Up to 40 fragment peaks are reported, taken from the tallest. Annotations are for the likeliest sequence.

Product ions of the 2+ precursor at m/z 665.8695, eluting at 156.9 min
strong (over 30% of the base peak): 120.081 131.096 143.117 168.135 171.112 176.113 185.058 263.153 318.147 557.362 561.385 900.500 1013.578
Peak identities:
- 557.362: y5
- 900.500: y8 +EDV
- 1013.578: y9 +L
- 171.112: b2 +GI
- 318.147: b3 +M(+15.99)
- 143.117: a2
Proposed peptides:
1. GIM(+15.99)LEDVPSLLK - fairly high, 90%
Modifications: oxidation on M3 | Theoretical neutral mass: 1329.7214 Da | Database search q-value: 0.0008 | Organism: Physcomitrium patens | Observed mass: 1329.724 Da | Residues whose order the peaks leave open: G1-I2, E5-V7, P8-K12

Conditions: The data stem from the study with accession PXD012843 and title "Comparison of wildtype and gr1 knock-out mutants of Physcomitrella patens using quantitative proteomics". The sample originates from Physcomitrium patens. Proteins were cut into peptides with trypsin. Fragmentation: HCD; instrument: Q Exactive.